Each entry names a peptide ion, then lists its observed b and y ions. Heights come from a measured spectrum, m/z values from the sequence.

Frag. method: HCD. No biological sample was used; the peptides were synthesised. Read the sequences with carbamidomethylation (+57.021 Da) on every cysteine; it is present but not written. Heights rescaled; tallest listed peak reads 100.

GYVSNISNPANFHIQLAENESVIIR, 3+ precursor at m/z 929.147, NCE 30
175.119 17 <y1> | 221.092 50 <b2> | 288.203 4 <y2> | 320.160 13 <b3> | 401.287 7 <y3> | 587.388 9 <y5>
634.320 13 <b6> | 716.430 4 <y6> | 761.423 17 <y13 2+> | 830.473 13 <y7> | 834.957 13 <y14 2+> | 891.979 7 <y15 2+>
959.516 17 <y8> | 976.023 100 <y17 2+> | 1030.553 35 <y9> | 1033.045 24 <y18 2+> | 1076.561 83 <y19 2+> | 1133.103 20 <y20 2+>
1143.637 26 <y10> | 1233.640 24 <y22 2+> | 1271.695 43 <y11> | 1384.779 28 <y12> | 1521.838 15 <y13>

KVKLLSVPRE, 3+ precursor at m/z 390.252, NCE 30
148.060 3 <y1> | 201.111 9 <y3 2+> | 228.171 4 <b2> | 291.721 2 <b5 2+> | 304.162 2 <y2> | 356.266 3 <b3>
401.214 100 <y3> | 469.350 4 <b4> | 471.293 3 <y8 2+> | 500.283 13 <y4> | 520.827 2 <y9 2+> | 582.434 1 <b5>
587.315 48 <y5> | 669.466 5 <b6> | 700.399 9 <y6> | 813.483 7 <y7>

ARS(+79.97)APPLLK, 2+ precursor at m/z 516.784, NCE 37
147.113 100 <y1> | 228.146 16 <b2> | 233.594 1 <b4 2+> | 260.197 61 <y2> | 282.121 41 <b5 2+> | 330.647 22 <b6 2+>
373.281 4 <y3> | 395.144 15 <b3> | 466.181 16 <b4> | 470.334 11 <y4> | 563.234 44 <b5> | 567.386 18 <y5>
638.424 5 <y6> | 660.286 2 <b6> | 773.371 69 <b7> | 886.455 10 <b8>

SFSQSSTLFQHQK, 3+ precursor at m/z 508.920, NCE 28
147.113 4 <y1> | 235.108 27 <b2> | 275.171 7 <y2> | 322.140 3 <b3> | 344.182 3 <y5 2+> | 400.724 3 <y6 2+>
412.230 13 <y3> | 451.248 3 <y7 2+> | 494.764 5 <y8 2+> | 538.280 25 <y9 2+> | 540.289 10 <y4> | 602.309 8 <y10 2+>
645.826 100 <y11 2+> | 687.357 24 <y5> | 719.360 4 <y12 2+> | 800.441 8 <y6> | 901.489 8 <y7> | 988.521 9 <y8>
1075.553 23 <y9>

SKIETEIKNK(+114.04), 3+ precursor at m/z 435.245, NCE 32
216.134 100 <b2> | 229.634 2 <b4 2+> | 261.156 26 <y1> | 329.218 37 <b3> | 375.199 20 <y2> | 423.738 3 <y6 2+>
458.261 29 <b4> | 503.294 22 <y3> | 522.290 11 <b9 2+> | 616.378 22 <y4> | 688.351 42 <b6> | 745.420 7 <y5>
801.435 12 <b7> | 846.468 21 <y6> | 929.530 5 <b8> | 1043.573 2 <b9>

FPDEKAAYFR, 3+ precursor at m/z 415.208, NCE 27
175.119 5 <y1> | 243.129 2 <y3 2+> | 245.128 3 <b2> | 322.187 10 <y2> | 360.155 3 <b3> | 378.214 8 <y6 2+>
442.735 14 <y7 2+> | 485.251 20 <y3> | 489.198 2 <b4> | 500.248 33 <y8 2+> | 548.775 100 <y9 2+> | 556.288 30 <y4>
617.293 1 <b5> | 627.325 41 <y5> | 755.420 10 <y6> | 884.462 9 <y7> | 999.489 6 <y8>

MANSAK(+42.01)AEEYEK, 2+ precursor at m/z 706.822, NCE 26
147.113 12 <y1> | 203.085 37 <b2> | 276.155 11 <y2> | 317.128 27 <b3> | 404.160 16 <b4> | 439.219 19 <y3>
469.727 5 <y7 2+> | 475.197 12 <b5> | 505.245 7 <y8 2+> | 548.761 9 <y9 2+> | 568.261 21 <y4> | 605.783 40 <y10 2+>
641.302 13 <y11 2+> | 645.302 12 <b6> | 697.304 33 <y5> | 716.340 4 <b7> | 768.341 88 <y6> | 845.382 3 <b8>
938.447 100 <y7> | 974.425 4 <b9> | 1009.484 64 <y8> | 1096.516 65 <y9> | 1137.488 2 <b10> | 1210.559 52 <y10>
1266.531 3 <b11> | 1281.596 17 <y11>

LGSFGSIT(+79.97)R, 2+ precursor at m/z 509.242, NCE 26
171.113 44 <b2> | 175.119 10 <y1> | 258.145 39 <b3> | 356.133 2 <y2> | 380.673 10 <y6 2+> | 405.213 4 <b4>
424.189 10 <y7 2+> | 452.700 2 <y8 2+> | 462.235 1 <b5> | 469.217 4 <y3> | 549.267 1 <b6> | 556.249 16 <y4>
613.271 100 <y5> | 662.351 36 <b7> | 760.339 38 <y6> | 847.371 40 <y7> | 904.392 69 <y8>

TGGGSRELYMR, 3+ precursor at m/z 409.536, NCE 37
159.076 20 <b2> | 175.119 100 <y1> | 216.098 1 <b3> | 306.159 19 <y2> | 323.151 2 <b7 2+> | 434.229 2 <y6 2+>
469.223 37 <y3> | 477.745 5 <y7 2+> | 506.256 12 <y8 2+> | 516.253 7 <b6> | 526.745 4 <b10 2+> | 534.766 36 <y9 2+>
563.277 91 <y10 2+> | 582.307 34 <y4> | 711.349 36 <y5>

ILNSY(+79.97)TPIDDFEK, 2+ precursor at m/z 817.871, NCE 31
147.113 10 <y1> | 227.175 34 <b2> | 276.155 4 <y2> | 341.218 15 <b3> | 423.224 15 <y3> | 428.250 4 <b4>
432.211 1 <y7 2+> | 538.251 17 <y4> | 647.766 5 <y10 2+> | 653.278 39 <y5> | 671.280 2 <b5> | 704.787 6 <y11 2+>
761.329 3 <y12 2+> | 766.362 5 <y6> | 863.415 100 <y7> | 964.462 49 <y8> | 1207.492 20 <y9> | 1294.524 33 <y10>
1408.567 32 <y11> | 1521.651 2 <y12>

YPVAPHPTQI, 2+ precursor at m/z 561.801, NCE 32
132.102 12 <y1> | 260.160 28 <y2> | 261.123 56 <b2> | 333.174 3 <b6 2+> | 360.192 14 <b3> | 361.208 13 <y3>
431.229 18 <b4> | 432.224 8 <b8 2+> | 458.261 100 <y4> | 480.269 82 <y9 2+> | 496.253 6 <b9 2+> | 528.282 2 <b5>
595.320 29 <y5> | 665.341 24 <b6> | 692.373 82 <y6> | 762.393 3 <b7> | 763.410 85 <y7> | 862.478 71 <y8>
959.531 34 <y9> | 991.500 4 <b9>